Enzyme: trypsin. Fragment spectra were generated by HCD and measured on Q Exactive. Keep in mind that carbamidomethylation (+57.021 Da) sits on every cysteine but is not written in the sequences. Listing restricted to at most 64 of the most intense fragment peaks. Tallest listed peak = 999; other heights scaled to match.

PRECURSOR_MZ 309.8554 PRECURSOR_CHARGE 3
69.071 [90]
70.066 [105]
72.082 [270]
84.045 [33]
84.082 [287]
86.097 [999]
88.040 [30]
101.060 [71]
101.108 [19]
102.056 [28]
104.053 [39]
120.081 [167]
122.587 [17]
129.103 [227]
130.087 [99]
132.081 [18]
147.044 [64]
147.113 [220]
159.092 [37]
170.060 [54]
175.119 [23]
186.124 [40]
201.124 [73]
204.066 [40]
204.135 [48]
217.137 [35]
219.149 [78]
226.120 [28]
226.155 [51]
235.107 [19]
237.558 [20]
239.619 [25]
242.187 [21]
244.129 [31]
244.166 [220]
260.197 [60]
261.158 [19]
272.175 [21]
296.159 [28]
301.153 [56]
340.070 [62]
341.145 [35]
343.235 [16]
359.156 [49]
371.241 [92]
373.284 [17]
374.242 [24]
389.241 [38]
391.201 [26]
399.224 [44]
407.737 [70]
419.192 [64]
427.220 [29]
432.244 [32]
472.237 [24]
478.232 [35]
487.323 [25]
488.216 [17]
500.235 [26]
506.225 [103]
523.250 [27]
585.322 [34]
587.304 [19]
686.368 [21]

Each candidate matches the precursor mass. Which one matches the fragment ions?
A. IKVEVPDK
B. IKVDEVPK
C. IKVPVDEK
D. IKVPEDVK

B, sequence IKVDEVPK. Count the b and y ions that match: 5 for A, 9 for B, 5 for C and 5 for D.

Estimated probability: 0.99
Peak identities: 70.066 = immonium P, 72.082 = immonium V, 84.045 = immonium E-H2O, 84.082 = immonium K-NH3, 86.097 = immonium L/I, 88.040 = immonium D, 101.108 = immonium K, 102.056 = immonium E, 122.587 = y2 2+, 129.103 = y1-H2O, 130.087 = y1-NH3, 147.113 = y1, 226.155 = y2-H2O, 242.187 = b2, 244.166 = y2, 343.235 = y3, 399.224 = y7-NH3 2+, 407.737 = y7 2+, 472.237 = KVDE internal, 585.322 = b5, 587.304 = y5, 686.368 = y6